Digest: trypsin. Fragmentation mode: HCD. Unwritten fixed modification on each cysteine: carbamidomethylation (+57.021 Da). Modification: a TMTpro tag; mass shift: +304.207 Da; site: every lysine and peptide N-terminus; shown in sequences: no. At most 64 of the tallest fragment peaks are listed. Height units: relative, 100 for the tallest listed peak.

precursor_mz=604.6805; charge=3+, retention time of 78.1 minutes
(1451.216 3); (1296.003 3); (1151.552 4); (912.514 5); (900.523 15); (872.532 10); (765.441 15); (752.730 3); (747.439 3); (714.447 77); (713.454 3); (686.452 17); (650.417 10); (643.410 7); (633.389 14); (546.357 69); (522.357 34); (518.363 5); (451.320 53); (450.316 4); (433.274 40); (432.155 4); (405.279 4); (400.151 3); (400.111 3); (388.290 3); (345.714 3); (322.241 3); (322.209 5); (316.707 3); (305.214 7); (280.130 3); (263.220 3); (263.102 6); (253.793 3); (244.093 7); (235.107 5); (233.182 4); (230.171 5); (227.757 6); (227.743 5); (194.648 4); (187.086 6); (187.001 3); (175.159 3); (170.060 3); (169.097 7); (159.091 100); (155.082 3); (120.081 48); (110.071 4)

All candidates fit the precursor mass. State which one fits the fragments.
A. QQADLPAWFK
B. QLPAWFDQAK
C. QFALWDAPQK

(B)
Matching the b and y ions to the spectrum gives 2 for A, 10 for B and 2 for C.

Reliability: confident
Peak labels: 120.081: F immonium | 159.091: W immonium | 169.097: internal PA | 235.107: internal FD-CO | 244.093: internal DQ | 263.102: internal FD | 305.214: tag ion | 405.279: a1 | 433.274: b1 | 451.320: y1 | 518.363: a2 | 522.357: y2 | 546.357: b2 | 633.389: y3-NH3 | 643.410: b3 | 650.417: y3 | 686.452: a4 | 714.447: b4 | 747.439: y4-H2O | 765.441: y4 | 872.532: a5 | 900.523: b5 | 912.514: y5